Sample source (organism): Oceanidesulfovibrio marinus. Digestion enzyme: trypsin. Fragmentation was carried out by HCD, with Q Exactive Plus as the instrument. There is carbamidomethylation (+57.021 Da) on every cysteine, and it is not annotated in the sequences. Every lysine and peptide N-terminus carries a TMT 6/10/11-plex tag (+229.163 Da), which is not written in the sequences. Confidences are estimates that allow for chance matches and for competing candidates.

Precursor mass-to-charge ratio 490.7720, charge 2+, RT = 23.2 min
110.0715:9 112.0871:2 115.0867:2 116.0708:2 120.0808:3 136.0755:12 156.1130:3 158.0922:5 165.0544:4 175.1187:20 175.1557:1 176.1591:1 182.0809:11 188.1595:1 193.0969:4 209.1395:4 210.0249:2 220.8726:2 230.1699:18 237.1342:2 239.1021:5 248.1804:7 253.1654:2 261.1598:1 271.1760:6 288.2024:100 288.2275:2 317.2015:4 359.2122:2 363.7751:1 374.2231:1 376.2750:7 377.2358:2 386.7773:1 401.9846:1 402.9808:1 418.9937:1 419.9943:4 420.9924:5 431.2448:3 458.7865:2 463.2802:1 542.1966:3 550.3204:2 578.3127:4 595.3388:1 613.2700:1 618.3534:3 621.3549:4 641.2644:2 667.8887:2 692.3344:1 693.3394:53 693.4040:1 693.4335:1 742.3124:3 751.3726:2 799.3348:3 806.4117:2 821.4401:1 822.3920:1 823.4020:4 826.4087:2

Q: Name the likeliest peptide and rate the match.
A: SGGFDLR
Certainty: 95%

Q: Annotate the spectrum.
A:
175.12	y1
288.20	y2
317.20	b1
374.22	b2
431.24	b3
578.31	b4
693.34	b5
158.09	y1-NH3
271.18	y2-NH3
550.32	a4
112.09	immonium R-NH3
120.08	immonium F
230.17	intact tag

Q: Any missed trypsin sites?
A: No, none.